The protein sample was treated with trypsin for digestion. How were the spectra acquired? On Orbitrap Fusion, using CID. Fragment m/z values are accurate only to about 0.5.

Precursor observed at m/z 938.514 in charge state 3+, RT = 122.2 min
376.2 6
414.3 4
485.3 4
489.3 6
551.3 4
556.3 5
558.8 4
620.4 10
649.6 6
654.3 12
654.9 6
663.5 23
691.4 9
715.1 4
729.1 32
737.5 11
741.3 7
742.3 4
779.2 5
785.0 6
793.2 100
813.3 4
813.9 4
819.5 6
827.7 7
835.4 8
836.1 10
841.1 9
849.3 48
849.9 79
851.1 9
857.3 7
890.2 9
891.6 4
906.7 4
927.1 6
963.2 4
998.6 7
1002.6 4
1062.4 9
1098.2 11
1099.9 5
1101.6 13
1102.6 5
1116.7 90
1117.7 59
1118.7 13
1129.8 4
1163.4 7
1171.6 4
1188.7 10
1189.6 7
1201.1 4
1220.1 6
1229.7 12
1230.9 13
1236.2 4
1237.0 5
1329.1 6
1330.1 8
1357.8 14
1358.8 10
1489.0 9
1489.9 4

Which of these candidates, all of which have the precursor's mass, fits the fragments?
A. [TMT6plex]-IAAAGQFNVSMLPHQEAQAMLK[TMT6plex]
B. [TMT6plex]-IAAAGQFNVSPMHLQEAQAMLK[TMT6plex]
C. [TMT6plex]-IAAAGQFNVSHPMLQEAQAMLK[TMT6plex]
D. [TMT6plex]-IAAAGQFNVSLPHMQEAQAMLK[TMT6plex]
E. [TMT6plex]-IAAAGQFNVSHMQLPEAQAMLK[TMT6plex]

E, sequence [TMT6plex]-IAAAGQFNVSHMQLPEAQAMLK[TMT6plex].

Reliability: 0.99
Annotation:
m/z 376.2: y1
m/z 414.3: b2
m/z 485.3: b3
m/z 489.3: y2
m/z 556.3: b4
m/z 558.8: y8(2+)
m/z 620.4: y3
m/z 663.5: b11(2+)
m/z 691.4: y4
m/z 729.1: b12(2+)
m/z 741.3: b6
m/z 793.2: b13(2+)
m/z 819.5: y5
m/z 849.9: b14(2+)
m/z 906.7: y14(2+)
m/z 1062.4: b18(2+)
m/z 1101.6: b9
m/z 1102.6: b9 M+1
m/z 1116.7: y8
m/z 1117.7: y8 M+1
m/z 1129.8: y18(2+)
m/z 1171.6: b10-NH3
m/z 1188.7: b10
m/z 1189.6: b10 M+1
m/z 1229.7: y9
m/z 1236.2: y21(2+)
m/z 1357.8: y10
m/z 1358.8: y10 M+1
m/z 1489.0: y11
m/z 1489.9: y11 M+1